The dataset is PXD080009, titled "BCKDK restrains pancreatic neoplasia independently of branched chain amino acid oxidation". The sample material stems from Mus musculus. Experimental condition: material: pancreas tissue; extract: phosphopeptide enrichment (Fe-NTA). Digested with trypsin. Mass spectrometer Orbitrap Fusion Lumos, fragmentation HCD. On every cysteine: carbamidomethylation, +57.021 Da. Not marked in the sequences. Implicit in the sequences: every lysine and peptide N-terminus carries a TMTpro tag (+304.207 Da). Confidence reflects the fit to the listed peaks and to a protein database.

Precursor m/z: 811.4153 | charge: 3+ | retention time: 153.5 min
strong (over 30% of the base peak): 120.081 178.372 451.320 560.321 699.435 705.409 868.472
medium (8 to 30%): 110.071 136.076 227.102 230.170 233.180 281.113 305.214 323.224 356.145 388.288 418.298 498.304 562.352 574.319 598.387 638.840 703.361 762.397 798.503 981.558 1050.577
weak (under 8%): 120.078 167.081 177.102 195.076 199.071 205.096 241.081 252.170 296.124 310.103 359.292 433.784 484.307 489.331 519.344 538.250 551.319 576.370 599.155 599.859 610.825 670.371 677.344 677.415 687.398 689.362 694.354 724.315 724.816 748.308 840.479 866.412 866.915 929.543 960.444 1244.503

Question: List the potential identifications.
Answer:
* LASEYLS[Phospho]PEEMVTFK, high, 99%

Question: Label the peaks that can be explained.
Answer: 120.081 (imm. F) | 136.076 (imm. Y) | 227.102 (int PE) | 305.214 (intact tag) | 356.145 (int PEE) | 418.298 (b1) | 451.320 (y1) | 489.331 (b2) | 576.370 (b3) | 598.387 (y2) | 677.415 (a4) | 687.398 (b4-H2O) | 699.435 (y3) | 705.409 (b4) | 798.503 (y4) | 840.479 (a5) | 868.472 (b5) | 929.543 (y5) | 981.558 (b6) | 1050.577 (b7-H3PO4)